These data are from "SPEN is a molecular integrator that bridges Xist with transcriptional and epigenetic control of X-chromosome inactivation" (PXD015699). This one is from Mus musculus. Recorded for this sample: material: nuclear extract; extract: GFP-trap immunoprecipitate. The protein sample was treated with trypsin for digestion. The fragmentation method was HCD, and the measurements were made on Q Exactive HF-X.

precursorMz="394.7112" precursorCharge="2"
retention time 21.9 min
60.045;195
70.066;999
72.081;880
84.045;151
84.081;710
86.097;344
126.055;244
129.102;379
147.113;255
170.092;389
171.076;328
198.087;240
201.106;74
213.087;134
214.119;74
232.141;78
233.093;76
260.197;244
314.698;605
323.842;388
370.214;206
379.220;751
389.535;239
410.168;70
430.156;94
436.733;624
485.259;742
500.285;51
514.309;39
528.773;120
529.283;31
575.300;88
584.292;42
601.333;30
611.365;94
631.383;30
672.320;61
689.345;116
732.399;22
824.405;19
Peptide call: VNEADIK
Reliability: 0.95
Other contenders: none close
Elemental formula: C33H57N9O13
Theoretical neutral mass: 787.4076 Da
Mass error: +0.3 ppm
Share of listed intensity explained: 33%
From protein: DNA (cytosine-5)-methyltransferase 1 (Dnmt1, P13864)
Residues: 1012-1018
Species: Mus musculus
Measured neutral mass: 787.408 Da
Explained peaks:
y1 147.113
y2 260.197
y5 575.300
y6 689.345
b2 214.119
y1-H2O 129.102
y6-NH3 672.320
int NEAD 430.156
imm. V 72.081
imm. E-H2O 84.045
imm. K-NH3 84.081
imm. L/I 86.097